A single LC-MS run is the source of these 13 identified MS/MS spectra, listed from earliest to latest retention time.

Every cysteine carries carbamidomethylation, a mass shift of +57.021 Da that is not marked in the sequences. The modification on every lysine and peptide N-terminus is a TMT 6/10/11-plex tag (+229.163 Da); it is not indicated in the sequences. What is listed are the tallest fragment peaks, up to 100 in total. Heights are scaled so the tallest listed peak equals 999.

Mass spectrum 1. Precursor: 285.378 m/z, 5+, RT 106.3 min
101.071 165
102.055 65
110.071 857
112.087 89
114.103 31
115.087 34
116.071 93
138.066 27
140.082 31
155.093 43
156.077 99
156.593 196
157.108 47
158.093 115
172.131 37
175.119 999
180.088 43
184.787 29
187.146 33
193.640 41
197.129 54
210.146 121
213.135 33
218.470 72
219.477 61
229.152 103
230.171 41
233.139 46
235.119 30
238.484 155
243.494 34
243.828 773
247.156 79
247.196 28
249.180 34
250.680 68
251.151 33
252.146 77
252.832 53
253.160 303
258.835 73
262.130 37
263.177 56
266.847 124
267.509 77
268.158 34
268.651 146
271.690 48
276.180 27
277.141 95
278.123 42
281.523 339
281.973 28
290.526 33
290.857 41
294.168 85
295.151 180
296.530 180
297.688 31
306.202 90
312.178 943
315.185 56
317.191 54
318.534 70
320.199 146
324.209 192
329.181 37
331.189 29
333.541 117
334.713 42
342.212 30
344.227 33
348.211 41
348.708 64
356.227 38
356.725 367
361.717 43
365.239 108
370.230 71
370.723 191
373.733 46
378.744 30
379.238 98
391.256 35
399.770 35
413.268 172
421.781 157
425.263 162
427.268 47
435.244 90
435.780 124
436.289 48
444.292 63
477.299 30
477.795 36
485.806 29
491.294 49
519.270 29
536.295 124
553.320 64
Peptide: RRNTLQLHR
Estimated probability: 99%
Formula: C57[13C]4H108N23[15N]O15
Neutral mass: 1421.854 Da
Annotation:
175.12 → y1
312.18 → y2
110.07 → H immonium
253.16 → b4³⁺
156.59 → y2²⁺
370.72 → b4-NH3²⁺
295.15 → y2-NH3
101.07 → Q immonium
425.26 → y3
320.20 → b3-NH3²⁺
268.65 → y4-NH3²⁺
536.30 → y4-NH3
435.78 → b5²⁺
333.54 → b6³⁺
158.09 → y1-NH3
379.24 → b4²⁺
112.09 → R-NH3 immonium
294.17 → y2-H2O
370.23 → b4-H2O²⁺
553.32 → y4
219.48 → b3³⁺
263.18 → b2-NH3²⁺
491.29 → b6-NH3²⁺
271.69 → b2²⁺
427.27 → b5-NH3²⁺
157.11 → y1-H2O
193.64 → b1²⁺
290.86 → b5³⁺
230.17 → intact tag
329.18 → int. NTL
213.14 → y3²⁺
251.15 → int. LH
281.97 → p-NH3⁵⁺

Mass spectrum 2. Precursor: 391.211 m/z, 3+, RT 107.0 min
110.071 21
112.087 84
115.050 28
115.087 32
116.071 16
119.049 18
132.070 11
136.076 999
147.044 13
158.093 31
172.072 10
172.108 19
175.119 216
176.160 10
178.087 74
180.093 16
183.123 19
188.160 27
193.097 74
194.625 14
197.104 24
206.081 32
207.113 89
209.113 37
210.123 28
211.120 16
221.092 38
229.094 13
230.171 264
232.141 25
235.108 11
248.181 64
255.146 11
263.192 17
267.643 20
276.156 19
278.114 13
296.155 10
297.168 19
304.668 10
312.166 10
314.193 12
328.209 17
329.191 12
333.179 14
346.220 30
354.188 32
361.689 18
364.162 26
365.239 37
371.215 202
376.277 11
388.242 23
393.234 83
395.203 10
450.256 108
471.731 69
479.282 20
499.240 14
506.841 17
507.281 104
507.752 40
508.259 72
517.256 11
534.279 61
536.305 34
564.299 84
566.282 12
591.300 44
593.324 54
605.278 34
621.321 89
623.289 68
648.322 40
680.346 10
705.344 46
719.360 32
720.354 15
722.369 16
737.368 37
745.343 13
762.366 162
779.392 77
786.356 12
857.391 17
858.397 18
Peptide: YGGGGYGRR
Estimated probability: 99%
Formula: C48[13C]4H79N16[15N]O14
Neutral mass: 1170.611 Da
Annotation:
136.08 → Y immonium
230.17 → intact tag
175.12 → y1
371.22 → y3-NH3
762.37 → y8-NH3
450.26 → b2
507.28 → b3
621.32 → b5
564.30 → b4
112.09 → R-NH3 immonium
393.23 → b1
779.39 → y8
193.10 → int. GY-CO
534.28 → y4-NH3
593.32 → a5
705.34 → y7-NH3
591.30 → y5-NH3
648.32 → y6-NH3
221.09 → int. GY
365.24 → a1
536.31 → a4
158.09 → y1-NH3
115.05 → int. GG
388.24 → y3
267.64 → y4-NH3²⁺
479.28 → a3
276.16 → y4²⁺
361.69 → y7²⁺
722.37 → y7
194.63 → y3²⁺
333.18 → y6²⁺
229.09 → int. GGGG
278.11 → int. GGY
314.19 → y2-NH3
296.16 → y5-NH3²⁺
304.67 → y5²⁺
172.07 → int. GGG

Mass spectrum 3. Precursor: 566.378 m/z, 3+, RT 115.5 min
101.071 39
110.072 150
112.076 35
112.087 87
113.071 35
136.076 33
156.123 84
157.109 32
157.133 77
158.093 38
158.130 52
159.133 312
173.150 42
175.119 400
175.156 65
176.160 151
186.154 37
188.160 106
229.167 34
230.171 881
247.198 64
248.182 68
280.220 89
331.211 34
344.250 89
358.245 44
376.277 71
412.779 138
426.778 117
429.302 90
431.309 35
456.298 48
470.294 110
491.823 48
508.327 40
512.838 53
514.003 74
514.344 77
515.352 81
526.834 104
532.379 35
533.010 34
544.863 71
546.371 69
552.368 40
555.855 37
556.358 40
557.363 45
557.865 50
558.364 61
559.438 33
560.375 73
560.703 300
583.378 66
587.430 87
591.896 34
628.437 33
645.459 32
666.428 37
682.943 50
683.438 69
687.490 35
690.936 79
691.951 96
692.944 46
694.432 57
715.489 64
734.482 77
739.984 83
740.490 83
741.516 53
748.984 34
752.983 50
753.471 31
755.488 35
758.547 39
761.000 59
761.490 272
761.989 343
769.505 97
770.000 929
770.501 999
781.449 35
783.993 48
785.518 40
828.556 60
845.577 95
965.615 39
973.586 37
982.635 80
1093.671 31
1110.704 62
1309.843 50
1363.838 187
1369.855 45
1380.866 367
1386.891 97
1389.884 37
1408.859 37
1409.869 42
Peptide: KQHSLLKR
Estimated probability: 99%
Formula: C68[13C]12H140N19[15N]3O17
Neutral mass: 1696.112 Da
Annotation:
230.17 → intact tag
175.12 → y1
560.70 → p-NH3³⁺
110.07 → H immonium
426.78 → b3²⁺
470.29 → b4²⁺
526.83 → b5²⁺
845.58 → y5
112.09 → R-NH3 immonium
587.43 → b1
515.35 → y2-NH3
982.64 → y6
560.38 → p-H2O³⁺
583.38 → b6²⁺
715.49 → b2
1110.70 → y7
828.56 → y5-NH3
741.52 → y4-NH3
491.82 → y6²⁺
358.25 → b2²⁺
556.36 → y7²⁺+i
758.55 → y4
965.62 → y6-NH3
101.07 → Q immonium
158.09 → y1-NH3
555.86 → y7²⁺
532.38 → y2
687.49 → a2
628.44 → y3-NH3
559.44 → a1
157.11 → y1-H2O
645.46 → y3
1093.67 → y7-NH3

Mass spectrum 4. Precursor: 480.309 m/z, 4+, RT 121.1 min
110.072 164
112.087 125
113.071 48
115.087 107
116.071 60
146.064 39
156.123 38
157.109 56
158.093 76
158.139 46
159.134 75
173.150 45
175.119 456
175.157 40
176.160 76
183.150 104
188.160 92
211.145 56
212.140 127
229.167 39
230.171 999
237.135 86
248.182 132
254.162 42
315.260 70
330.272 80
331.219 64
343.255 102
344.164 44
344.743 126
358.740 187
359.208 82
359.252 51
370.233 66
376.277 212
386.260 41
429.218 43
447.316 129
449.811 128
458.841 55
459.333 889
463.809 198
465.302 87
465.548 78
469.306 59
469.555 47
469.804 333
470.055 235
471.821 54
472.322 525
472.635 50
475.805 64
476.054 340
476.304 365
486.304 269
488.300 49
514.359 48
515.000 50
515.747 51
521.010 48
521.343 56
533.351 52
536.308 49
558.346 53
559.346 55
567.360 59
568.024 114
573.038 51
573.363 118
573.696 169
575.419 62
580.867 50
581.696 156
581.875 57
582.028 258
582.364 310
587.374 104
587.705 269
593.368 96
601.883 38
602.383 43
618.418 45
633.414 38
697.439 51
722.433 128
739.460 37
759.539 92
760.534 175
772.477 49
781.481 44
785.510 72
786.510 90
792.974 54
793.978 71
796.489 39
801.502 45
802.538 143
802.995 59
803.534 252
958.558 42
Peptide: EKPLPRPRPLTR
Estimated probability: 98%
Formula: C81[13C]8H154N24[15N]2O20
Neutral mass: 1917.207 Da
Annotation:
230.17 → intact tag
175.12 → y1
476.30 → p-NH3⁴⁺+i
476.05 → p-NH3⁴⁺
486.30 → y4
463.81 → b4²⁺
358.74 → b2²⁺
722.43 → y6-NH3
112.09 → R-NH3 immonium
593.37 → y10-NH3²⁺
158.09 → y1-NH3
370.23 → y6²⁺
331.22 → a1
475.81 → p-H2O⁴⁺
581.88 → b6-NH3²⁺
157.11 → y1-H2O
488.30 → y8-NH3²⁺
602.38 → y10²⁺+i
601.88 → y10²⁺
739.46 → y6

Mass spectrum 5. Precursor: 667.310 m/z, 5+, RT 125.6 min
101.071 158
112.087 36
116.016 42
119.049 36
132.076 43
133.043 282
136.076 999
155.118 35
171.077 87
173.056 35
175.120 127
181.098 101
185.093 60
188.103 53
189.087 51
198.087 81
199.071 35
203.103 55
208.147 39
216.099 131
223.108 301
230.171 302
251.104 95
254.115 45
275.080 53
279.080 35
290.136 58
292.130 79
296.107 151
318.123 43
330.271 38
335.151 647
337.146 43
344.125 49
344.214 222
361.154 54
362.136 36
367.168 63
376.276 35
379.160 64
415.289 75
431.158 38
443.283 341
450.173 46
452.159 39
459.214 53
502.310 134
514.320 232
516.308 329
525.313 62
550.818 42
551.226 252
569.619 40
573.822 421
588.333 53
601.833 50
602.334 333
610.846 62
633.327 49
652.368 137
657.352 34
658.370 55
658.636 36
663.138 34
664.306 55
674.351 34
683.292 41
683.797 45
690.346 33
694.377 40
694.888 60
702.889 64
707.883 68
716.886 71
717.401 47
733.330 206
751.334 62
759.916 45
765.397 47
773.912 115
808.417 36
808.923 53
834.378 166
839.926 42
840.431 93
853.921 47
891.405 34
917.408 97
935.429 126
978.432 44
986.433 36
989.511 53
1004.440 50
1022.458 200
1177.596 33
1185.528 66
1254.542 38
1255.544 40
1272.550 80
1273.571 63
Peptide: NVACKNGQTNCYQSYSTM(ox)SITDCR
Estimated probability: 99%
Formula: C129[13C]8H220N38[15N]2O48S4
Neutral mass: 3331.514 Da
Annotation:
136.08 → Y immonium
335.15 → y2
443.28 → b2
516.31 → b5²⁺
230.17 → intact tag
133.04 → C(cam) immonium
551.23 → y4
514.32 → b3
344.21 → b1
733.33 → y6-H2O
1022.46 → y9-CH4SO
834.38 → y7-CH4SO
101.07 → Q immonium
175.12 → y1
935.43 → y8-CH4SO
1272.55 → y11-CH4SO
415.29 → a2
707.88 → b9-NH3²⁺
1185.53 → y10-CH4SO
379.16 → int. YQS
367.17 → y6-H2O²⁺
664.31 → y5
361.15 → int. YQS-H2O
450.17 → y3
318.12 → y2-NH3
452.16 → int. CYQ
112.09 → R-NH3 immonium
674.35 → b4
657.35 → b8-NH3²⁺

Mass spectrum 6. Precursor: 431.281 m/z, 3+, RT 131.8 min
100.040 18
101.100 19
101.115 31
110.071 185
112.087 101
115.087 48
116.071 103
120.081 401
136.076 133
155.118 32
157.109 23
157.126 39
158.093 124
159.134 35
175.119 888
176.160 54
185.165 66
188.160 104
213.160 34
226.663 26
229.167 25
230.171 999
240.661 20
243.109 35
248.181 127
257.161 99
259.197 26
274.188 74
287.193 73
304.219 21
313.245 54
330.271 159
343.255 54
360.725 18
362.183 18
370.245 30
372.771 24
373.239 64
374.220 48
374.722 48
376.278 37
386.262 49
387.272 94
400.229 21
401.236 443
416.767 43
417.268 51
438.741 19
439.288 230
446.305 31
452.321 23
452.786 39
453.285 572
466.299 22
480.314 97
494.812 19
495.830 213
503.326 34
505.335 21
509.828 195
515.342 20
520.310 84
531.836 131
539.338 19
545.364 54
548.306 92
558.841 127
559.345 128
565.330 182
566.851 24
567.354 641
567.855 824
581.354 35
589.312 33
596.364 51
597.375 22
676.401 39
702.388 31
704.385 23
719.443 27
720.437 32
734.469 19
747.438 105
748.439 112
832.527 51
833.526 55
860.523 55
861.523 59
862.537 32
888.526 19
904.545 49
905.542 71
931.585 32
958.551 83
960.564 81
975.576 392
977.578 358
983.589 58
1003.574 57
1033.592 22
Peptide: GNFKLVR
Estimated probability: 99%
Formula: C54[13C]8H104N14[15N]2O13
Neutral mass: 1290.821 Da
Annotation:
230.17 → intact tag
175.12 → y1
453.29 → b4²⁺
401.24 → b2
120.08 → F immonium
509.83 → b5²⁺
158.09 → y1-NH3
112.09 → R-NH3 immonium
257.16 → y2-NH3
387.27 → y3
548.31 → b3
520.31 → a3
274.19 → y2
287.19 → b1
373.24 → a2
503.33 → y6²⁺
446.31 → y5²⁺
370.25 → y3-NH3
259.20 → a1
372.77 → y4²⁺
157.11 → y1-H2O
494.81 → y6-NH3²⁺

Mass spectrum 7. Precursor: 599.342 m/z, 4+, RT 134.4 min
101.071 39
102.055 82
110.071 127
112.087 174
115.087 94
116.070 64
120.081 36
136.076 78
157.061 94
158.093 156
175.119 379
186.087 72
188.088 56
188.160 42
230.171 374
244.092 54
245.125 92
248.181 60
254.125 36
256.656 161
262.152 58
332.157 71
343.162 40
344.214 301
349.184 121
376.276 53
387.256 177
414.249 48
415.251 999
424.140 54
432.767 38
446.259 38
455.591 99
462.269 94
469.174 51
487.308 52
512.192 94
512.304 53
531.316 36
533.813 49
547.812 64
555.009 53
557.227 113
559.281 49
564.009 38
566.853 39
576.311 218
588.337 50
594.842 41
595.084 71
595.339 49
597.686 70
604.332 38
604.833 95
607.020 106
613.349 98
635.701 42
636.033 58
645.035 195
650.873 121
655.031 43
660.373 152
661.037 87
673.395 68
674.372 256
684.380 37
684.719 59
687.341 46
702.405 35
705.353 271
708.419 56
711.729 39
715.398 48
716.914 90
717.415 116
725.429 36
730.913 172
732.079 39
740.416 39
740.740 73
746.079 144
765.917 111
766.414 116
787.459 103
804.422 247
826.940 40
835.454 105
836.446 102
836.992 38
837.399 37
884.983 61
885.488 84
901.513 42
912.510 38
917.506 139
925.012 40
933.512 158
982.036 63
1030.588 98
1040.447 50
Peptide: NAPPVRTENRLIVENLSSR
Estimated probability: 99%
Formula: C99[13C]4H177N32[15N]O32
Neutral mass: 2393.339 Da
Annotation:
415.25 → b2
175.12 → y1
230.17 → intact tag
344.21 → b1
705.35 → y6
674.37 → b10-NH3²⁺
804.42 → y7
576.31 → y5
645.04 → b15³⁺
387.26 → a2
112.09 → R-NH3 immonium
730.91 → b11-NH3²⁺
933.51 → y16-NH3²⁺
158.09 → y1-NH3
917.51 → y8
349.18 → y3
650.87 → y11²⁺
766.41 → y13²⁺+i
765.92 → y13²⁺
607.02 → b14³⁺
835.45 → y14-NH3²⁺
787.46 → b12-NH3²⁺
455.59 → b10³⁺
1030.59 → y9
604.83 → b9²⁺
462.27 → y4
245.13 → y2-NH3
885.49 → y15-NH3²⁺+i
102.06 → E immonium
332.16 → y3-NH3
595.08 → p-NH3⁴⁺
547.81 → b8²⁺
982.04 → y17-NH3²⁺
884.98 → y15-NH3²⁺
684.72 → y18³⁺+i
262.15 → y2
708.42 → b5
244.09 → int. EN
512.30 → b3
559.28 → y5-NH3
595.34 → p-NH3⁴⁺+i
715.40 → y12²⁺
687.34 → y6-H2O
901.51 → b14-NH3²⁺
594.84 → p-H2O⁴⁺
343.16 → int. VEN
564.01 → b13³⁺
432.77 → b6²⁺
836.99 → b13-NH3²⁺
684.38 → y18³⁺

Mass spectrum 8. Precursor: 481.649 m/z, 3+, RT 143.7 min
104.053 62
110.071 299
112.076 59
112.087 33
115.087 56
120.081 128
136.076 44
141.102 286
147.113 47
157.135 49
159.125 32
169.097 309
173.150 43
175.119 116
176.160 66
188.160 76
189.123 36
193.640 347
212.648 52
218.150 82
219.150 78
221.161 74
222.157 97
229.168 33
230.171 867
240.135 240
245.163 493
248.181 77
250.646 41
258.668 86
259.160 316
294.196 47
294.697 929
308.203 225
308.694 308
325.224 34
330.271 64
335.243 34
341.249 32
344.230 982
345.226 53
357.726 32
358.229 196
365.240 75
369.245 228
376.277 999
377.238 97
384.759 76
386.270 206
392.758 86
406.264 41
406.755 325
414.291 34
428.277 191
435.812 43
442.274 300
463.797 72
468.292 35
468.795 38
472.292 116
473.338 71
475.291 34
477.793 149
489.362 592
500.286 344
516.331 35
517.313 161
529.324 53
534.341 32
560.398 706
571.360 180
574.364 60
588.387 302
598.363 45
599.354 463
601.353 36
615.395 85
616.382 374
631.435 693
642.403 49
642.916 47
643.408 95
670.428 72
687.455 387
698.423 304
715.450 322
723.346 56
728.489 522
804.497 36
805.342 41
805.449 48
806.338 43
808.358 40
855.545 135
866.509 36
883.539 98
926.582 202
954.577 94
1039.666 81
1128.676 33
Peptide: RMVVPAALK
Estimated probability: 99%
Formula: C60[13C]8H121N15[15N]2O14S
Neutral mass: 1441.925 Da
Annotation:
376.28 → y1
230.17 → intact tag
560.40 → y3
631.44 → y4
489.36 → y2
728.49 → y5
599.35 → b3-NH3
687.46 → a4
616.38 → b3
193.64 → b1²⁺
500.29 → b2-NH3
406.76 → b5²⁺
715.45 → b4
259.16 → b2²⁺
169.10 → int. PA
308.69 → b3²⁺
698.42 → b4-NH3
588.39 → a3
442.27 → b6²⁺
141.10 → int. PA-CO
240.14 → int. PAA
386.27 → b1
926.58 → a7
358.23 → b4²⁺
517.31 → b2
477.79 → b7²⁺
855.55 → a6
883.54 → b6
954.58 → b7
104.05 → M immonium
250.65 → b2-NH3²⁺
866.51 → b6-NH3
112.09 → R-NH3 immonium

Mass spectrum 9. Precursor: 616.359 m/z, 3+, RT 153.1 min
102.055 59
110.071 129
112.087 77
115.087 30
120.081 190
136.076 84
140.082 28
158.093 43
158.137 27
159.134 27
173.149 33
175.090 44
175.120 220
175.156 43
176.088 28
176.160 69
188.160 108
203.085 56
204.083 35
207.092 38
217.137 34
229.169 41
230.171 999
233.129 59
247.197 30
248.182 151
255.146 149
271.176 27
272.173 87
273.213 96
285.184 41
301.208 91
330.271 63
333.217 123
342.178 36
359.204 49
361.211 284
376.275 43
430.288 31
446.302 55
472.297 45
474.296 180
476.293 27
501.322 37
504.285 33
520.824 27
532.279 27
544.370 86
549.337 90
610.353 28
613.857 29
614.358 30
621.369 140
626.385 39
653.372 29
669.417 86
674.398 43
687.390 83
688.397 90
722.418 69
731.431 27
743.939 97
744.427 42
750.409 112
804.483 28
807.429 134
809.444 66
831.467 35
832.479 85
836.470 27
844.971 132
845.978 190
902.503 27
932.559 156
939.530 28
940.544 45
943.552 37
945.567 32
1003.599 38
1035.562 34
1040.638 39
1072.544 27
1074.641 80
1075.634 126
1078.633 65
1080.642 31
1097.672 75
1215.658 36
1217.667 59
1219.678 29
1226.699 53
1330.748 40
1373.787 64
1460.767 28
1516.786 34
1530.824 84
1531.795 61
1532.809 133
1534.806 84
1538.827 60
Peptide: MIFEGPNKLSPR
Estimated probability: 99%
Formula: C78[13C]8H141N19[15N]2O21S
Neutral mass: 1846.055 Da
Annotation:
230.17 → intact tag
361.21 → b1
175.12 → y1
120.08 → F immonium
474.30 → b2
255.15 → y2-NH3
621.37 → b3
807.43 → b5
333.22 → a1
750.41 → b4
743.94 → y11²⁺
688.40 → b8²⁺
549.34 → y8²⁺
272.17 → y2
687.39 → y10²⁺
112.09 → R-NH3 immonium
1097.67 → y8
722.42 → a4
1373.79 → y10
102.06 → E immonium
446.30 → a2
1226.70 → y9
359.20 → y3
472.30 → y4
158.09 → y1-NH3
626.39 → int. GPNK
1040.64 → y7
342.18 → y3-NH3
1080.64 → y8-NH3
614.36 → y9²⁺+i
613.86 → y9²⁺
610.35 → p-H2O³⁺
520.82 → y7²⁺

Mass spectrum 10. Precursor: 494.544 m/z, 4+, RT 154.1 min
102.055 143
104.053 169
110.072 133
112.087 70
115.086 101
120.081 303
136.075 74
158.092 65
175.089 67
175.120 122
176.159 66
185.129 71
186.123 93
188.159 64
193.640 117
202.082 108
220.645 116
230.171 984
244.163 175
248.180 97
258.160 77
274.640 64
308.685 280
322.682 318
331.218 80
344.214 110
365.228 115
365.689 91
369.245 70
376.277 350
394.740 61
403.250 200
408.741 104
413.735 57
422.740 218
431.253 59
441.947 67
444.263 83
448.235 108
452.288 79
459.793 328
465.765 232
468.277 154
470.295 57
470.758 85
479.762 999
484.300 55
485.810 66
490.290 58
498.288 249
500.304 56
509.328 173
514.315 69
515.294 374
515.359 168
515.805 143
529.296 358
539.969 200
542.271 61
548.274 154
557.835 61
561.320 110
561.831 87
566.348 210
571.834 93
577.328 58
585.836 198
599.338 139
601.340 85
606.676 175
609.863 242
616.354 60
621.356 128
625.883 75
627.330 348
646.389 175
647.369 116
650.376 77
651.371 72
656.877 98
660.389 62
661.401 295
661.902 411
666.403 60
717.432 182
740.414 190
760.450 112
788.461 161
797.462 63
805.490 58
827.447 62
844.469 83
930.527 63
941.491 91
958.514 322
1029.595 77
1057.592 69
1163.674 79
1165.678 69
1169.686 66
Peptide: REELSNVLAAMRK
Estimated probability: 99%
Formula: C79[13C]8H153N23[15N]2O24S
Neutral mass: 1974.147 Da
Annotation:
479.76 → b6²⁺
230.17 → intact tag
529.30 → b7²⁺
376.28 → y1
627.33 → b3-NH3
459.79 → y6²⁺
958.51 → b6
322.68 → b3²⁺
498.29 → b2-NH3
609.86 → y9²⁺
422.74 → b5²⁺
566.35 → y8²⁺
403.25 → y5²⁺
585.84 → b8²⁺
740.41 → b4-NH3
717.43 → y4-NH3
646.39 → y3-NH3
509.33 → y7²⁺
104.05 → M immonium
788.46 → y5-NH3
102.06 → E immonium
621.36 → b9²⁺
193.64 → b1²⁺
202.08 → int. SN
656.88 → b10²⁺
941.49 → b6-NH3
470.76 → b6-H2O²⁺
844.47 → b5
258.16 → b2²⁺
1029.60 → a7
185.13 → int. LA
112.09 → R-NH3 immonium
1057.59 → b7
930.53 → a6
827.45 → b5-NH3
394.74 → y5-NH3²⁺
557.84 → y8-NH3²⁺
666.40 → y10²⁺
490.29 → p-NH3⁴⁺
805.49 → y5
577.33 → b8-NH3²⁺
413.74 → b5-H2O²⁺

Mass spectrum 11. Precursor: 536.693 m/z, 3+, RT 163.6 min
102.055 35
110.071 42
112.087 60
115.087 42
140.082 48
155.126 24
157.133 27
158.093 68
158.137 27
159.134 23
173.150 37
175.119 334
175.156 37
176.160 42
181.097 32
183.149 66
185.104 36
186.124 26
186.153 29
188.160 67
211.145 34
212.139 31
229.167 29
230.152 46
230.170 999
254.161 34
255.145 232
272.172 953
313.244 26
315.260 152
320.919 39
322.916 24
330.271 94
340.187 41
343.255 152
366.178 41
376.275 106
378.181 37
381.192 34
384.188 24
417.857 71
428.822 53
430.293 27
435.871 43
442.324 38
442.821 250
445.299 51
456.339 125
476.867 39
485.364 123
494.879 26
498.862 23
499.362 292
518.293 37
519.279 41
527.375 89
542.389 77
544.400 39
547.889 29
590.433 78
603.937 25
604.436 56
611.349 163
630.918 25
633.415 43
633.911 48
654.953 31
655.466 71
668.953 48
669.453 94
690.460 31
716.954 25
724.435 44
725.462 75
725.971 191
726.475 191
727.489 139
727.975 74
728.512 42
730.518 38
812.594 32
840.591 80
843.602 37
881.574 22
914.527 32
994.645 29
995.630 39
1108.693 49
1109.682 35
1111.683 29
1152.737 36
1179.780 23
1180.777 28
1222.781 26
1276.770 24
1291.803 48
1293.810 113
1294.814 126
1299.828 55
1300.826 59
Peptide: ILAKLPIEPR
Estimated probability: 99%
Formula: C70[13C]8H136N16[15N]2O17
Neutral mass: 1607.057 Da
Annotation:
230.17 → intact tag
272.17 → y2
175.12 → y1
499.36 → b5²⁺
442.82 → b4²⁺
255.15 → y2-NH3
611.35 → y5
315.26 → a1
343.26 → b1
456.34 → b2
527.38 → b3
542.39 → int. LAK
158.09 → y1-NH3
112.09 → R-NH3 immonium
604.44 → b7²⁺
633.91 → y9²⁺+i
668.95 → b8²⁺
724.44 → y6
633.42 → y9²⁺
340.19 → int. PIE
1152.74 → y8
102.06 → E immonium
254.16 → y2-H2O
547.89 → b6²⁺
384.19 → y3-NH3

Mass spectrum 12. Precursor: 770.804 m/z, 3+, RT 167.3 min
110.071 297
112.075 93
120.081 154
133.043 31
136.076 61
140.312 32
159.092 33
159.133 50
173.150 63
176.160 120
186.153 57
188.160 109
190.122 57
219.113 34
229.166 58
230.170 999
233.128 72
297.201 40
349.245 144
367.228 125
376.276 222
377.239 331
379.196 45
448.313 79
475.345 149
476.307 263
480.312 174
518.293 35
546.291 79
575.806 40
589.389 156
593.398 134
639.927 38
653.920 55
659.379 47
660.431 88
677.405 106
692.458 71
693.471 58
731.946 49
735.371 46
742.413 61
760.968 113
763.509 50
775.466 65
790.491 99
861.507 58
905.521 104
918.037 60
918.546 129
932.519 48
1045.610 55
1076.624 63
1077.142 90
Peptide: FVIATSTKVDISDVK
Estimated probability: 99%
Formula: C97[13C]12H183N20[15N]3O30
Neutral mass: 2309.390 Da
Annotation:
230.17 → intact tag
377.24 → b1
476.31 → b2
376.28 → y1
589.39 → b3
120.08 → F immonium
475.35 → y2
349.25 → a1
918.55 → b13²⁺
760.97 → b10²⁺
677.41 → y4
905.52 → y6
790.49 → y5
660.43 → b4
448.31 → a2
775.47 → y10²⁺
918.04 → y13²⁺
861.51 → y12²⁺
653.92 → b8²⁺
731.95 → y9²⁺

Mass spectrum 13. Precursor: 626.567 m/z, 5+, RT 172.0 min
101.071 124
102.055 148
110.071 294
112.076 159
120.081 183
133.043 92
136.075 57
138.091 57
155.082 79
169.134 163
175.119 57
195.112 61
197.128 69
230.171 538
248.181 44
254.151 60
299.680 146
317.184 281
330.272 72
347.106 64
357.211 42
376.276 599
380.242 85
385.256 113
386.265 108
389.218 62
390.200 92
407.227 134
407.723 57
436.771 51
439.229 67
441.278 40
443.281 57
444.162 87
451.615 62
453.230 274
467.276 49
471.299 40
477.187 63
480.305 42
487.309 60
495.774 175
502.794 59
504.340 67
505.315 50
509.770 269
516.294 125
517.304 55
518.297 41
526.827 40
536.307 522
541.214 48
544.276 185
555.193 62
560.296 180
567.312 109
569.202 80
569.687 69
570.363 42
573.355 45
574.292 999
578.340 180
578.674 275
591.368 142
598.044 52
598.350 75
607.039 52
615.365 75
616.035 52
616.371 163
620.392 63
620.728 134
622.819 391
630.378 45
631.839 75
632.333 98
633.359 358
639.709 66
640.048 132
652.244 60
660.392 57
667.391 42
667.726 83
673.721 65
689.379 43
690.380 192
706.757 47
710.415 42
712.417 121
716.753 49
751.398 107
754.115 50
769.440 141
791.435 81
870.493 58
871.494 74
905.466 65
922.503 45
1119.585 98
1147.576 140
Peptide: KGDSSAEELKLATQLTGPVMPIR
Estimated probability: 99%
Formula: C129[13C]12H241N32[15N]3O41S
Neutral mass: 3127.799 Da
Annotation:
230.17 → intact tag
633.36 → y12-H2O²⁺
578.67 → b10³⁺+i
578.34 → b10³⁺
102.06 → E immonium
769.44 → y7
640.05 → b12³⁺+i
516.29 → y4
101.07 → Q immonium
712.42 → y6
385.26 → y3
567.31 → b7²⁺
380.24 → b3²⁺
631.84 → b8²⁺
615.37 → y5
639.71 → b12³⁺
502.79 → b6²⁺
870.49 → y8
175.12 → y1
616.04 → b11³⁺
467.28 → b5²⁺

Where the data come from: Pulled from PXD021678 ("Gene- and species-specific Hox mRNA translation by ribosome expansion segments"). The sample was taken from Mus musculus. 4xS1m aptamer RNA affinity pulldown from cryomilled lysates, RNase A elution, reduction/alkylation, trypsin digestion, C18 desalting, TMT 6plex labelling; nano-UPLC C18 180 min gradient, Orbitrap Elite data-dependent top-15 HCD. Sample conditions: strain: C3H/10T1/2; material: cell lysate; extract: 4xS1m aptamer RNA pulldown, RNase A eluate. Proteins were subjected to digestion with trypsin. Tandem mass spectra were obtained on LTQ Orbitrap Elite by means of HCD fragmentation.